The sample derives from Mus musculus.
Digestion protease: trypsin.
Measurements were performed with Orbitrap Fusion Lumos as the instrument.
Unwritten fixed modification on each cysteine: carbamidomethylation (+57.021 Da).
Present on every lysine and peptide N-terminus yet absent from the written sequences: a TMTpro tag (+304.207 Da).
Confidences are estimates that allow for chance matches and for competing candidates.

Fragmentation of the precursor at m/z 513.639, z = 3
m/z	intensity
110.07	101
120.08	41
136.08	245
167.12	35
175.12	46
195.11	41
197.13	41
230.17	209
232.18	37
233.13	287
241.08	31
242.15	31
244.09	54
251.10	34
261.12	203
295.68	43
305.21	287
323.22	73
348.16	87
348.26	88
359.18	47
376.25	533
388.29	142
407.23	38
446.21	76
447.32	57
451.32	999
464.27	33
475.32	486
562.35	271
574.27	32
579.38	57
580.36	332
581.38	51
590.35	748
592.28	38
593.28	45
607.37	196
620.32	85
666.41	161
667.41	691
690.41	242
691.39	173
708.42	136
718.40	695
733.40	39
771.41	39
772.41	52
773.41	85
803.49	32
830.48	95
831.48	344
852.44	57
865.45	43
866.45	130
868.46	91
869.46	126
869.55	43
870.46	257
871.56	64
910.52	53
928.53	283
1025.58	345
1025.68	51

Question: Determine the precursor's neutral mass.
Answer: It comes to 1537.895 Da, via (m/z − 1.00728) × 3.

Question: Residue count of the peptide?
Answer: It contains 8 residues.

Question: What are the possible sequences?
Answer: AVDQLQEK
Match probability: 99%
Other candidates: none in contention

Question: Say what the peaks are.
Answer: 451.32 is y1, 580.36 is y2, 708.42 is y3, 376.25 is b1, 475.32 is b2, 590.35 is b3, 718.40 is b4, 690.41 is y3-H2O, 691.39 is y3-NH3, 803.49 is y4-H2O, 348.26 is a1, 447.32 is a2, 562.35 is a3, 242.15 is int(QL), 244.09 is int(DQ), 305.21 is cleaved tag

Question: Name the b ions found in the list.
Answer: b1, b2, b3 and b4.

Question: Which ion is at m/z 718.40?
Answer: m/z 718.40 is assigned as b4, that is, the first 4 residues (AVDQ), charge 1+.